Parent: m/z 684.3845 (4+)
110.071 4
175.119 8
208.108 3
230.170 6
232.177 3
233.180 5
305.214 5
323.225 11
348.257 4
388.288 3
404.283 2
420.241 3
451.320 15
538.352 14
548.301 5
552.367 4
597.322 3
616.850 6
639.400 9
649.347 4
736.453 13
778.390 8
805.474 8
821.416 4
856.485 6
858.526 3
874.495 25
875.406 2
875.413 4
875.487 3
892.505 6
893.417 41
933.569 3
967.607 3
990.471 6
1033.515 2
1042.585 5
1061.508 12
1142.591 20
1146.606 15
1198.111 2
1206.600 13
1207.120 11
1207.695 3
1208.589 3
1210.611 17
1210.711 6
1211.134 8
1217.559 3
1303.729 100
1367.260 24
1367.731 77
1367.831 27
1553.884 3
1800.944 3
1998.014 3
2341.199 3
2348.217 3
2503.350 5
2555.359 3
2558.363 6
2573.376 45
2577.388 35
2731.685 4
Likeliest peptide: [TMTpro]-K[TMTpro]TEAATTAGNPEPNAVTK[TMTpro] with a sodium ion in place of a proton (+21.982 Da); the site is not settled
Conf.: about even, 40%
Alternatives: n/a
Neutral mass: 2733.509 Da
Peak labels: 305.214 -> whole tag | 451.320 -> y1 | 552.367 -> y2 | 933.569 -> y6 | 967.607 -> b3 | 1142.591 -> b17(2+) | 1553.884 -> b10 | 1998.014 -> y17

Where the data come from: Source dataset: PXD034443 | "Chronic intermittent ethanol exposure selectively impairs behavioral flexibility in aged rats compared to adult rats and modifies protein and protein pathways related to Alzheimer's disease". Taxonomy: Rattus norvegicus. Recorded for this sample: material: hippocampus; time: aged (70 weeks old at start); tmt mix: ethanol gavage and water gavage rats; fraction: 4. The protein sample was treated with trypsin for digestion. The data come from Q Exactive HF.